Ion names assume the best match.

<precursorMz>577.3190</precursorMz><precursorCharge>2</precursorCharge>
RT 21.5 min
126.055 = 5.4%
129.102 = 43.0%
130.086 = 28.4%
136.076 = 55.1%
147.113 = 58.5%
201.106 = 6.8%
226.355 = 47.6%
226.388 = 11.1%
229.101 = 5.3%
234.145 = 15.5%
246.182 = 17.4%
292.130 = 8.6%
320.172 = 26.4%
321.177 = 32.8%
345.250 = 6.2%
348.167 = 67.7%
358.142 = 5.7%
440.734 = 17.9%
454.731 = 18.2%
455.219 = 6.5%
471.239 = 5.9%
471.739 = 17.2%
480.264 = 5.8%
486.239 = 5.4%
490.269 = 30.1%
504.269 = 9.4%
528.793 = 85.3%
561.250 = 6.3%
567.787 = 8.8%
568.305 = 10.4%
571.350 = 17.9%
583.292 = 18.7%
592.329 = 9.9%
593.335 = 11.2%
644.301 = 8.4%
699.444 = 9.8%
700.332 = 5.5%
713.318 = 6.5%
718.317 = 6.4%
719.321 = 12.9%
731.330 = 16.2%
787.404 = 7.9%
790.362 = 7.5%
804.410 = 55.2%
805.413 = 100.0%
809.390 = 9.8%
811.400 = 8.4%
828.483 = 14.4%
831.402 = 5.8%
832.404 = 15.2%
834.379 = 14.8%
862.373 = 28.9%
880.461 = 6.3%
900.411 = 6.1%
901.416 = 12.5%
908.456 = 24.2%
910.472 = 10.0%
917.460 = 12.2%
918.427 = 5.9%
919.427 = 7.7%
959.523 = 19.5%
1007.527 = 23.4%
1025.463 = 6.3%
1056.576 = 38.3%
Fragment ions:
528.793 y9(2+)
147.113 y1
129.102 y1-H2O
1056.576 y9
130.086 y1-NH3
908.456 b8
1007.527 b9
959.523 y8
583.292 b5
454.731 b8(2+)
571.350 y5
246.182 y2
828.483 y7
699.444 y6
809.390 b7
504.269 b9(2+)
880.461 a8
345.250 y3
480.264 y8(2+)
358.142 internal PME
486.239 internal PMEK
Best hit: PPMEKPEVVK
Match probability: 0.99
Modified residues: none
Formula: C52H88N12O15S
Intensity explained: 38%
Bond coverage: 8 of 9
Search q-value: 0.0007
Protein: Small ribosomal subunit protein uS19 (RPS15, P62841)
Residues: 68-77
Cleavage: one end was not made by the enzyme
Order not shown by the fragments: P6-E7

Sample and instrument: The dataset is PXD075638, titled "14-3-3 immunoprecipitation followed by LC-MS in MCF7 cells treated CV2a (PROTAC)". The sample was prepared from Homo sapiens. The study tests whether a molecular glue-based PROTAC (CV2a), linking a 14-3-3/ERα stabilizer to a VHL ligand, stabilizes the 14-3-3/ERα complex in cells. MCF7 cells were treated with vehicle (DMSO) or 10 µM CV2a for 6 or 24 h, and endogenous 14-3-3 was immunoprecipitated and its interactors were profiled by label-free LC-MS/MS. Recorded for this sample: strain: MCF7; material: cells; extract: pan-14-3-3 immunoprecipitation. The digestion used trypsin. These are HCD spectra acquired on Orbitrap Exploris 480.